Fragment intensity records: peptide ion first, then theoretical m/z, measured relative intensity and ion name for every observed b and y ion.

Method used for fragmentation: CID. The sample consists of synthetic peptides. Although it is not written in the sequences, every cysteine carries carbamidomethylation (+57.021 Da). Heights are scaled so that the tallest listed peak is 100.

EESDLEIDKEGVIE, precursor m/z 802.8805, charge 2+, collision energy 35
259.092 2 b(2)
261.145 23 y(2)
346.124 1 b(3)
360.213 1 y(3)
395.203 1 y(7)^2+
417.234 3 y(4)
451.745 1 y(8)^2+
461.151 2 b(4)
516.266 1 y(9)^2+
530.246 2 b(9)^2+
546.277 6 y(5)
574.235 11 b(5)
594.767 1 b(10)^2+
623.278 4 b(11)^2+
630.322 1 y(11)^2+
672.812 68 b(12)^2+
674.372 20 y(6)
703.278 26 b(6)
729.354 78 b(13)^2+
738.359 1 y(13)^2+
789.399 37 y(7)
816.362 20 b(7)
902.483 52 y(8)
931.389 12 b(8)
1031.526 33 y(9)
1059.484 6 b(9)
1144.610 7 y(10)
1188.527 9 b(10)
1245.548 7 b(11)
1259.637 3 y(11)
1344.617 100 b(12)
1346.669 11 y(12)
1457.701 4 b(13)

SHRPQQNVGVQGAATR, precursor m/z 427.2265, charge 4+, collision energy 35
138.587 1 y(2)^2+
174.106 1 y(3)^2+
175.119 2 y(1)
191.103 1 b(3)^2+
209.624 3 y(4)^2+
225.098 1 b(2)
238.135 7 y(5)^2+
245.461 1 b(6)^3+
276.167 7 y(2)
283.476 1 b(7)^3+
302.164 23 y(6)^2+
303.659 2 b(5)^2+
316.498 1 b(8)^3+
335.506 4 b(9)^3+
347.204 26 y(3)
351.698 1 y(7)^2+
367.688 1 b(6)^2+
368.528 32 b(10)^3+
381.199 2 b(3)
418.241 35 y(4)
424.710 1 b(7)^2+
430.222 1 b(12)^3+
453.901 19 b(13)^3+
474.244 7 b(8)^2+
475.262 72 y(5)
477.580 5 b(14)^3+
478.252 4 b(4)
494.603 1 y(14)^3+
502.755 46 b(9)^2+
511.262 3 b(15)^3+
540.289 1 y(15)^3+
550.794 1 y(11)^2+
552.289 100 b(10)^2+
603.321 10 y(6)
606.311 1 b(5)
614.823 1 y(12)^2+
616.318 17 b(11)^2+
644.829 18 b(12)^2+
663.350 1 y(13)^2+
680.347 2 b(13)^2+
702.389 1 y(7)
715.866 1 b(14)^2+
734.369 1 b(6)
759.411 1 y(8)
766.390 1 b(15)^2+

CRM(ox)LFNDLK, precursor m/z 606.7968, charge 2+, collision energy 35
245.137 1 y(4)^2+
260.197 42 y(2)
289.133 1 b(4)^2+
317.139 2 b(2)
362.667 1 b(5)^2+
375.213 2 y(6)^2+
375.224 2 y(3)
419.689 1 b(6)^2+
464.174 1 b(3)
477.202 13 b(7)^2+
489.267 5 y(4)
526.781 2 y(8)^2+
533.744 7 b(8)^2+
577.258 6 b(4)
636.335 3 y(5)
724.327 6 b(5)
749.419 2 y(6)
838.370 4 b(6)
896.455 3 y(7)
953.397 100 b(7)
1052.556 1 y(8)
1066.481 23 b(8)

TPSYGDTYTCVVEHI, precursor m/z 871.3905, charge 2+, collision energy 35
269.161 8 y(2)
286.140 4 b(3)
398.203 3 y(3)
429.213 1 y(7)^2+
449.203 4 b(4)
497.272 33 y(4)
506.225 2 b(5)
561.268 1 y(9)^2+
596.340 6 y(5)
618.782 1 y(10)^2+
621.251 12 b(6)
647.293 3 y(11)^2+
722.299 100 b(7)
728.824 5 y(12)^2+
756.371 14 y(6)
772.340 17 y(13)^2+
805.843 42 b(14)^2+
820.867 28 y(14)^2+
857.419 16 y(7)
885.362 2 b(8)
986.410 2 b(9)
1020.482 24 y(8)
1121.530 15 y(9)
1146.441 3 b(10)
1236.557 9 y(10)
1245.509 11 b(11)
1293.578 41 y(11)
1344.578 6 b(12)
1456.641 15 y(12)
1473.620 8 b(13)
1543.673 7 y(13)

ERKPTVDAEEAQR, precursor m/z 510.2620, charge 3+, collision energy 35
152.092 1 y(2)^2+
175.119 8 y(1)
187.611 4 y(3)^2+
207.627 1 b(3)^2+
252.132 1 y(4)^2+
256.153 1 b(4)^2+
286.151 10 b(2)
303.178 13 y(2)
306.677 1 b(5)^2+
316.654 2 y(5)^2+
352.172 3 y(6)^2+
356.211 8 b(6)^2+
374.215 54 y(3)
409.686 3 y(7)^2+
413.725 61 b(7)^2+
414.246 30 b(3)
449.243 9 b(8)^2+
459.220 3 y(8)^2+
503.257 72 y(4)
511.299 1 b(4)
513.764 3 b(9)^2+
558.270 4 y(10)^2+
612.346 4 b(5)
613.804 8 b(11)^2+
622.318 8 y(11)^2+
632.300 76 y(5)
677.833 5 b(12)^2+
700.368 2 y(12)^2+
703.337 100 y(6)
711.415 11 b(6)
818.364 75 y(7)
826.442 6 b(7)
897.479 3 b(8)
917.432 7 y(8)
1018.480 1 y(9)
1026.521 1 b(9)
1115.533 1 y(10)
1155.564 1 b(10)
1226.601 1 b(11)

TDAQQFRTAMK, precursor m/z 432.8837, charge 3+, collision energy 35
147.113 2 y(1)
175.099 2 y(3)^2+
217.082 18 b(2)
278.153 1 y(2)
288.119 3 b(3)
303.673 4 y(5)^2+
349.190 1 y(3)
377.207 6 y(6)^2+
416.178 3 b(4)
424.206 9 b(7)^2+
441.237 11 y(7)^2+
450.238 1 y(4)
505.266 17 y(8)^2+
510.249 2 b(9)^2+
540.785 100 y(9)^2+
544.236 2 b(5)
575.769 2 b(10)^2+
598.298 36 y(10)^2+
606.339 3 y(5)
691.305 1 b(6)
753.408 1 y(6)
847.406 1 b(7)
881.466 1 y(7)
948.453 1 b(8)
1019.490 1 b(9)

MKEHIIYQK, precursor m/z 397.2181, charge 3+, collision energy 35
138.089 1 y(2)^2+
147.113 4 y(1)
195.096 1 b(3)^2+
219.621 1 y(3)^2+
260.143 3 b(2)
263.626 4 b(4)^2+
275.171 3 y(2)
276.163 3 y(4)^2+
320.168 20 b(5)^2+
332.705 12 y(5)^2+
376.710 18 b(6)^2+
389.185 1 b(3)
401.235 1 y(6)^2+
438.235 35 y(3)
458.241 4 b(7)^2+
465.756 18 y(7)^2+
526.244 26 b(4)
529.803 100 y(8)^2+
551.319 45 y(4)
639.328 5 b(5)
664.403 9 y(5)
752.412 2 b(6)
801.462 2 y(6)
915.476 1 b(7)
930.504 2 y(7)

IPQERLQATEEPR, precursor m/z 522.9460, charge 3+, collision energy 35
175.119 2 y(1)
201.111 1 y(3)^2+
211.144 5 b(2)
272.172 52 y(2)
312.677 2 b(5)^2+
316.156 1 y(5)^2+
339.203 1 b(3)
351.674 1 y(6)^2+
369.219 2 b(6)^2+
401.214 5 y(3)
415.704 1 y(7)^2+
433.248 8 b(7)^2+
468.767 6 b(8)^2+
530.257 4 y(4)
550.296 3 y(9)^2+
583.812 5 b(10)^2+
614.818 15 y(10)^2+
624.346 2 b(5)
631.305 6 y(5)
648.333 54 b(11)^2+
678.847 84 y(11)^2+
702.342 7 y(6)
727.373 100 y(12)^2+
737.430 1 b(6)
830.400 1 y(7)
865.489 1 b(7)
936.526 2 b(8)
943.484 1 y(8)
1037.574 1 b(9)
1099.585 1 y(9)
1166.616 1 b(10)

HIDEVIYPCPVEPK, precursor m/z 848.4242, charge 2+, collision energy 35
244.166 3 y(2)
251.150 9 b(2)
366.177 6 b(3)
373.208 2 y(3)
472.277 1 y(4)
484.248 1 b(8)^2+
495.220 12 b(4)
495.242 12 y(8)^2+
564.263 1 b(9)^2+
569.329 12 y(5)
594.288 38 b(5)
601.318 1 y(10)^2+
612.790 1 b(10)^2+
662.324 3 b(11)^2+
665.839 1 y(11)^2+
707.372 60 b(6)
723.353 1 y(12)^2+
729.360 3 y(6)
826.413 100 y(7)
870.436 60 b(7)
967.488 2 b(8)
989.476 76 y(8)
1102.560 56 y(9)
1127.519 10 b(9)
1201.629 16 y(10)
1224.572 1 b(10)
1323.640 12 b(11)
1330.671 11 y(11)
1445.698 42 y(12)
1452.683 32 b(12)
1558.782 3 y(13)

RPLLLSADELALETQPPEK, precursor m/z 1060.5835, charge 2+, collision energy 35
367.245 1 b(3)
373.208 7 y(3)
470.261 66 y(4)
480.329 2 b(4)
498.280 1 b(9)^2+
554.822 4 b(10)^2+
563.311 1 y(10)^2+
590.340 5 b(11)^2+
593.413 3 b(5)
598.320 2 y(5)
646.882 3 b(12)^2+
680.445 1 b(6)
685.346 1 y(12)^2+
699.367 11 y(6)
711.404 2 b(13)^2+
720.864 1 y(13)^2+
751.482 4 b(7)
761.927 1 b(14)^2+
764.380 1 y(14)^2+
828.410 7 y(7)
866.509 37 b(8)
877.465 1 y(16)^2+
923.009 1 b(17)^2+
934.007 1 y(17)^2+
941.494 6 y(8)
982.533 1 y(18)^2+
987.531 2 b(18)^2+
995.552 11 b(9)
1012.531 7 y(9)
1108.636 8 b(10)
1125.615 6 y(10)
1179.673 14 b(11)
1254.658 22 y(11)
1292.757 13 b(12)
1369.685 1 y(12)
1421.800 21 b(13)
1440.722 2 y(13)
1522.848 9 b(14)
1527.754 2 y(14)
1640.838 1 y(15)
1650.906 100 b(15)
1753.922 1 y(16)
1867.006 5 y(17)
1964.059 1 y(18)

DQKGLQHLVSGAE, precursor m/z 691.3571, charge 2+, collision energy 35
219.098 5 y(2)
244.093 5 b(2)
276.119 6 y(3)
363.151 27 y(4)
372.188 1 b(3)
404.209 1 b(7)^2+
429.209 3 b(4)
460.751 4 b(8)^2+
462.219 23 y(5)
477.256 1 y(9)^2+
505.767 1 y(10)^2+
510.285 12 b(9)^2+
542.293 11 b(5)
553.801 18 b(10)^2+
569.814 16 y(11)^2+
575.304 11 y(6)
582.312 15 b(11)^2+
617.831 85 b(12)^2+
633.844 55 y(12)^2+
670.352 13 b(6)
712.362 23 y(7)
807.411 14 b(7)
840.421 8 y(8)
920.495 30 b(8)
953.505 2 y(9)
1010.527 23 y(10)
1019.563 100 b(9)
1106.595 12 b(10)
1138.621 8 y(11)
1163.617 1 b(11)
1234.654 18 b(12)

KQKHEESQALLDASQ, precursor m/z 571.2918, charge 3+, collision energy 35
193.132 1 b(3)^2+
234.108 13 y(2)
257.161 1 b(2)
261.661 1 b(4)^2+
305.146 3 y(3)
326.182 1 b(5)^2+
385.256 3 b(3)
390.704 2 b(6)^2+
420.173 7 y(4)
434.220 1 b(7)^2+
533.767 13 b(9)^2+
646.852 39 b(11)^2+
651.357 1 b(5)
664.310 1 y(12)^2+
704.365 24 b(12)^2+
728.357 1 y(13)^2+
739.884 87 b(13)^2+
780.400 1 b(6)
783.400 100 b(14)^2+
792.387 2 y(14)^2+
845.436 1 y(8)
867.432 1 b(7)
932.468 1 y(9)
995.490 1 b(8)
1061.511 1 y(10)
1066.528 1 b(9)
1179.612 1 b(10)
1190.554 1 y(11)
1292.696 1 b(11)
1327.612 1 y(12)
1455.707 1 y(13)